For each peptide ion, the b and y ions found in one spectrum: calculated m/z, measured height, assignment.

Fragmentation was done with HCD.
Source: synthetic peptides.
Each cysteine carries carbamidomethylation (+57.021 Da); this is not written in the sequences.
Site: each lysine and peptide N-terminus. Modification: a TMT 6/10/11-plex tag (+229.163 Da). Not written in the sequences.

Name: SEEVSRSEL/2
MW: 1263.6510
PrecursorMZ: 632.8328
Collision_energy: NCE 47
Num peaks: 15
132.102 10 y1
317.202 20 b1
348.177 2 y3
446.245 41 b2
459.248 10 b6(2+)
502.764 3 b7(2+)
504.278 4 y4
567.285 5 b8(2+)
575.287 100 b3
591.310 6 y5
674.356 31 b4
690.378 10 y6
761.388 12 b5
819.421 8 y7
948.463 4 y8

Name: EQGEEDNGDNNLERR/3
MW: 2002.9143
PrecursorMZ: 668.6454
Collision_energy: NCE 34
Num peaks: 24
166.114 51 y2(2+)
175.119 16 y1
287.177 2 y4(2+)
331.220 12 y2
344.198 2 y5(2+)
359.213 11 b1
401.220 97 y6(2+)
458.733 3 y7(2+)
460.263 1 y3
487.271 8 b2
544.266 100 y9(2+)
601.779 12 y10(2+)
666.300 12 y11(2+)
673.335 18 b4
759.332 3 y13(2+)
801.433 2 y6
802.378 8 b5
823.362 4 y14(2+)
915.409 8 b14(2+)
917.405 31 b6
1031.448 2 b7
1088.469 1 b8
1203.496 13 b9
1673.709 1 b13

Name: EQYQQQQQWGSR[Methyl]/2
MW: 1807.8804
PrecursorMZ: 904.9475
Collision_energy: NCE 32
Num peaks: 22
189.135 49 y1
276.167 10 y2
333.188 33 y3
359.213 100 b1
487.271 91 b2
519.267 33 y4
647.326 23 y5
650.335 60 b3
775.385 29 y6
778.393 74 b4
903.443 41 y7
906.452 64 b5
1031.502 37 y8
1034.510 45 b6
1159.560 43 y9
1162.569 35 b7
1290.628 39 b8
1322.624 39 y10
1450.682 46 y11
1476.707 14 b9
1533.728 7 b10
1620.760 15 b11

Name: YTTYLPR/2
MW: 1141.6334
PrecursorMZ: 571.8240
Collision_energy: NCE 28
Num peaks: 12
175.119 89 y1
272.172 69 y2
385.256 14 y3
393.234 54 b1
494.281 20 b2
548.319 14 y4
595.329 34 b3
649.367 17 y5
750.414 37 y6
758.392 63 b4
871.476 100 b5
968.529 9 b6

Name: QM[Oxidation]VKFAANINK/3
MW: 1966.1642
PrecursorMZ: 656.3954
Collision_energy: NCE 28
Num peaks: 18
358.229 32 b1
376.276 33 y1
481.299 23 b4(2+)
490.319 100 y2
554.833 24 b5(2+)
590.352 76 b6(2+)
603.403 36 y3
625.870 61 b7(2+)
682.427 42 y8(2+)
682.892 80 b8(2+)
717.446 57 y4
731.961 36 y9(2+)
739.434 50 b9(2+)
788.483 50 y5
796.455 31 b10(2+)
805.479 39 y10(2+)
859.520 30 y6
1006.588 19 y7

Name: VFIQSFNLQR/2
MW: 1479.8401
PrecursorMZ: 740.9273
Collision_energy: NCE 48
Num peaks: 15
175.119 72 y1
303.178 16 y2
329.239 100 b1
416.262 11 y3
476.307 96 b2
530.305 10 y4
589.391 59 b3
717.450 34 b4
764.405 11 y6
804.482 22 b5
892.464 6 y7
951.550 4 b6
1005.548 4 y8
1065.593 4 b7
1152.616 8 y9

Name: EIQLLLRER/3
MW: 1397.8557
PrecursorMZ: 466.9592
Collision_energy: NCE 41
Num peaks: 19
175.119 47 y1
287.177 3 y4(2+)
304.162 16 y2
343.719 5 y5(2+)
359.213 72 b1
460.263 4 y3
464.290 6 y7(2+)
472.297 85 b2
520.832 26 y8(2+)
548.358 5 b7(2+)
573.347 10 y4
600.355 100 b3
686.431 12 y5
713.440 29 b4
799.515 9 y6
826.524 10 b5
927.573 6 y7
939.608 4 b6
1040.657 4 y8

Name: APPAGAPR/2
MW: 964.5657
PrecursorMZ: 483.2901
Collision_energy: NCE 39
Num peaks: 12
175.119 19 y1
272.172 16 y2
284.664 13 y6(2+)
301.207 78 b1
333.190 19 y7(2+)
398.260 9 b2
471.267 8 y5
566.350 6 b4
568.320 19 y6
623.371 26 b5
665.373 100 y7
694.409 32 b6

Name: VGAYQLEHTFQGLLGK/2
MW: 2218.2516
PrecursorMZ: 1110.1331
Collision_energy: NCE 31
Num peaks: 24
329.239 29 b1
376.276 100 y1
386.260 9 b2
433.297 63 y2
457.297 28 b3
546.381 35 y3
620.361 25 b4
716.487 39 y5
748.419 37 b5
837.446 6 b13(2+)
844.545 18 y6
861.503 34 b6
881.988 9 y13(2+)
946.017 25 y15(2+)
990.546 73 b7
1092.661 79 y8
1127.605 33 b8
1228.652 19 b9
1229.720 58 y9
1358.763 32 y10
1375.721 8 b10
1471.847 13 y11
1503.779 11 b11
1786.969 13 b14

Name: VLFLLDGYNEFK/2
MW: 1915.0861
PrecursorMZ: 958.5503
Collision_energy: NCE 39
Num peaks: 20
329.239 100 b1
376.276 43 y1
442.323 78 b2
523.344 35 y2
589.391 67 b3
652.387 12 y3
702.475 38 b4
766.430 15 y4
815.559 14 b5
929.493 5 y5
930.586 27 b6
986.514 37 y6
1101.541 15 y7
1150.671 3 b8
1214.625 12 y8
1264.714 2 b9
1327.710 6 y9
1393.756 3 b10
1474.778 5 y10
1587.862 3 y11